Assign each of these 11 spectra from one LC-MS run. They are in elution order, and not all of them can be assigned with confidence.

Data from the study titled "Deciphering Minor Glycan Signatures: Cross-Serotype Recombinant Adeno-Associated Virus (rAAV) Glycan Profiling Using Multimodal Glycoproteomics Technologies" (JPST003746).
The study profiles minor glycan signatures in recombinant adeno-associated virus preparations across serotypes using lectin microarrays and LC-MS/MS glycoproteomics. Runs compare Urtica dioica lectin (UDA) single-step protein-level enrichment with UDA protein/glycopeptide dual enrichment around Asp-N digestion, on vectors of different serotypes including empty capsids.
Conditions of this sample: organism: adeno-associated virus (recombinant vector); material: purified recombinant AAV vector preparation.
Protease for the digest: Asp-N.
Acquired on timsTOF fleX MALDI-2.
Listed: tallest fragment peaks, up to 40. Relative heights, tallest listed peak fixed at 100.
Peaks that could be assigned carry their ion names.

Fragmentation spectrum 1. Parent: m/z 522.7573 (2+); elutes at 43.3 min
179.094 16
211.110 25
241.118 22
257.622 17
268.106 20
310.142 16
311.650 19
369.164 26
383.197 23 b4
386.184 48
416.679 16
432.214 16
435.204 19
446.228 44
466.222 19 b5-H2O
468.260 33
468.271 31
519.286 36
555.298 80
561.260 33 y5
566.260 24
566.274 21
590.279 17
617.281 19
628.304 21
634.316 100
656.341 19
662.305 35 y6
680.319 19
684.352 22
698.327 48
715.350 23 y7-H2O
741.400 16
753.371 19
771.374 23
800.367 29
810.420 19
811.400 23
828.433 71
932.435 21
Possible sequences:
- DPVATSMPVQ [about even]
Precursor neutral mass: 1043.500 Da

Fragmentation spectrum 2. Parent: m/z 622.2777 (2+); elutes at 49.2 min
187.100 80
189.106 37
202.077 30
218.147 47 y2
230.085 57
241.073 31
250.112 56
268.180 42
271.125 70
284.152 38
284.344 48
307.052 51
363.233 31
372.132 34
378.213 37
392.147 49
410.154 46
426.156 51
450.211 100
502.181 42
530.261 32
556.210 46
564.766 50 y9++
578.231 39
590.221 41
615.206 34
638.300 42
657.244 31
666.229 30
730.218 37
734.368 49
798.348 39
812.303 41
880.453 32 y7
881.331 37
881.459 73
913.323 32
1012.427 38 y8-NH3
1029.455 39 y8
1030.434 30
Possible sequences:
- DVC[+45.9877]KNYQEAK [highly likely]
Precursor neutral mass: 1242.541 Da

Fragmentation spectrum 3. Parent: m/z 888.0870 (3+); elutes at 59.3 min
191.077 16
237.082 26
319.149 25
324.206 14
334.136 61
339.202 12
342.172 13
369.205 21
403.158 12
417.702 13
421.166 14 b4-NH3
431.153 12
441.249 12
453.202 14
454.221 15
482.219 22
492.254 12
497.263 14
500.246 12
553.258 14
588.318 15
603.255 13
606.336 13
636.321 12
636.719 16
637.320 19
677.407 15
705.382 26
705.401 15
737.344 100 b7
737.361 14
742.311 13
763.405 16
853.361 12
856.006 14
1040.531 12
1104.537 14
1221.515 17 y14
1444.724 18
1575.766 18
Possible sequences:
- DPQPLGEPPATPAAVGPTTMASGGGAPM(+15.99)A [about even]
Precursor neutral mass: 2661.239 Da

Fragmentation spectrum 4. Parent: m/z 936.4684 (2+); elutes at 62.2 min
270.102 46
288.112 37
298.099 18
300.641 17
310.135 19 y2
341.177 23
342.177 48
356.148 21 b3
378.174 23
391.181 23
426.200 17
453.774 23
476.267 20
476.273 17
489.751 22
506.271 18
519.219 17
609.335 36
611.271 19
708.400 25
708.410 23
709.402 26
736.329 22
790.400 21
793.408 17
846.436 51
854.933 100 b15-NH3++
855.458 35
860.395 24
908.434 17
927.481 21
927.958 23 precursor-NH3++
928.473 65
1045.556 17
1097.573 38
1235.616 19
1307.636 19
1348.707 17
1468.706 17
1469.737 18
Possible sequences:
- PEESSPRRTPQSIPYQ [about even]
Precursor neutral mass: 1870.922 Da

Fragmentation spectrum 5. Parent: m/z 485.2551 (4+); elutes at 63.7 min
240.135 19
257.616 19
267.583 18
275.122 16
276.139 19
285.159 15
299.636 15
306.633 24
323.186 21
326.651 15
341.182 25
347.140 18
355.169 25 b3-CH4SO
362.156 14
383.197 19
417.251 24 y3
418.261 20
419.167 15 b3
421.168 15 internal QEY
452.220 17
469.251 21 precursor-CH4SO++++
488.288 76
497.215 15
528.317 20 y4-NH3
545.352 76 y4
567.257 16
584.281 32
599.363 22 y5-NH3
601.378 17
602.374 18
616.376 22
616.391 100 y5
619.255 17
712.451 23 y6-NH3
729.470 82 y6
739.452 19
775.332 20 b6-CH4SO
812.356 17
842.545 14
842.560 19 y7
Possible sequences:
- DM(+15.99)RQEYEQLIAKNRK [highly likely]
Calculated mass: 1936.9789 Da
Precursor neutral mass: 1936.991 Da

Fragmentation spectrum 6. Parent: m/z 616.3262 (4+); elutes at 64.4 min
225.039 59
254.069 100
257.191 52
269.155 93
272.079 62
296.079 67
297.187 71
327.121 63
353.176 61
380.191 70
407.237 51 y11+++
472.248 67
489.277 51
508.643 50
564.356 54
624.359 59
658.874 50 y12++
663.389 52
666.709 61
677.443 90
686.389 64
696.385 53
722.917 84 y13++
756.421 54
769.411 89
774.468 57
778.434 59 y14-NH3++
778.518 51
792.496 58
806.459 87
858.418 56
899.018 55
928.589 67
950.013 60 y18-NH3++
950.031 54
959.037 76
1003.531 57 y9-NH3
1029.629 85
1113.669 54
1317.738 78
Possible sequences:
- DSSSGIGKTGQQPAKKRLNFGQTG [about even]
Precursor neutral mass: 2461.276 Da

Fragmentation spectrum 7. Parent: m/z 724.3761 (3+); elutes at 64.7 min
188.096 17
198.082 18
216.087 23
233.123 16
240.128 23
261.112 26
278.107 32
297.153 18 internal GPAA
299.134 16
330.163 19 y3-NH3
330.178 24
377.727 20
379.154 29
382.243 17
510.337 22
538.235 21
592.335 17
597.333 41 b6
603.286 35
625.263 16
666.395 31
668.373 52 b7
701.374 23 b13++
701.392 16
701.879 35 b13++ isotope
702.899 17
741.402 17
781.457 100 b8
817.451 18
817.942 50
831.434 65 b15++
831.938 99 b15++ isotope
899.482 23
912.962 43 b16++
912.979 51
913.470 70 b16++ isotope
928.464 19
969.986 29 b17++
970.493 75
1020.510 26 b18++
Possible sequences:
- DKKGPAAIQKNYSPYYNTI [highly likely]
Calculated mass: 2170.1059 Da
Precursor neutral mass: 2170.106 Da

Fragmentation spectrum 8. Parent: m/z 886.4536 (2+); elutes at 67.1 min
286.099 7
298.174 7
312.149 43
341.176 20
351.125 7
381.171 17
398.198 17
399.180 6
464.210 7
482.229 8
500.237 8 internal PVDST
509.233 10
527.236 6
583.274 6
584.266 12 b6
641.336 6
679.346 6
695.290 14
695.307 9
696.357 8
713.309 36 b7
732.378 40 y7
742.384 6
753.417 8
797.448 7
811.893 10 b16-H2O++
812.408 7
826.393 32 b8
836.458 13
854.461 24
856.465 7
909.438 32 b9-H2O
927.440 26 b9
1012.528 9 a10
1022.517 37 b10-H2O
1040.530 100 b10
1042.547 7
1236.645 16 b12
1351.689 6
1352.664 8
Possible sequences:
- DAGPDKELTLPVDSTTL [highly likely]
Calculated mass: 1770.8887 Da
Precursor neutral mass: 1770.893 Da

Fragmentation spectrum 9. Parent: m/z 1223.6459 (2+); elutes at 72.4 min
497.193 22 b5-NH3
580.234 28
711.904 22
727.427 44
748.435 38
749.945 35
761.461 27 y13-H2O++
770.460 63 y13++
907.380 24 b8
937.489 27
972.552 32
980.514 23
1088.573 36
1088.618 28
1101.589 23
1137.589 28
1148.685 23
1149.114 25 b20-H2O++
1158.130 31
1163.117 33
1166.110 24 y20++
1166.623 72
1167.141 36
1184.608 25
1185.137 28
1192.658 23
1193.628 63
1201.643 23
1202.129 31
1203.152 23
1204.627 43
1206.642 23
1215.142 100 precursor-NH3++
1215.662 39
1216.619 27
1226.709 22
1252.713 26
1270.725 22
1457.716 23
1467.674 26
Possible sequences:
- DNNGLYTEPRPIGTRYLTRPL [about even]
Precursor neutral mass: 2445.277 Da

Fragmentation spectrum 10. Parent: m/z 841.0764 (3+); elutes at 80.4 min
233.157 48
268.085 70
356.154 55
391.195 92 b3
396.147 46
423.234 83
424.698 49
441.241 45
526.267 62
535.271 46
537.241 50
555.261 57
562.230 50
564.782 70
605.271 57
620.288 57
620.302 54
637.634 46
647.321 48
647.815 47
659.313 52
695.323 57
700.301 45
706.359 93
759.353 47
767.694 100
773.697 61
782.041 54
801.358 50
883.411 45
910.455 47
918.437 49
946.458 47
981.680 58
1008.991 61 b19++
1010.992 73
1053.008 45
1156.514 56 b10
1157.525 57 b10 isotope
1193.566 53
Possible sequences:
- DKFFPMSGVM(+15.99)IFGKESAGASNTAL [less likely]
- DKFFPM(+15.99)SGVMIFGKESAGASNTAL [less likely]
Localization is not certain.
Precursor neutral mass: 2520.207 Da

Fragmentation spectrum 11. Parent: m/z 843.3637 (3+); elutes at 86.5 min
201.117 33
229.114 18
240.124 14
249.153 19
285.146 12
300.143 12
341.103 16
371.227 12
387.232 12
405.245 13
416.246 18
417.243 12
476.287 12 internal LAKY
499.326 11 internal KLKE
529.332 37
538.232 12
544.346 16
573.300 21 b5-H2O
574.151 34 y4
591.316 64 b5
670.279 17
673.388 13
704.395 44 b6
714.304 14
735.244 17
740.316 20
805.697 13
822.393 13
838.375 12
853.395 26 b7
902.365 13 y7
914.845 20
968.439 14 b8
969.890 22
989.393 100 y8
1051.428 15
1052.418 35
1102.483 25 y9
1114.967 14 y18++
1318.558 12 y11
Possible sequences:
- DLAKYIC[+45.9877]DNQDTISSKLKEC[+45.9877]C[+45.9877] [highly likely]
Precursor neutral mass: 2527.069 Da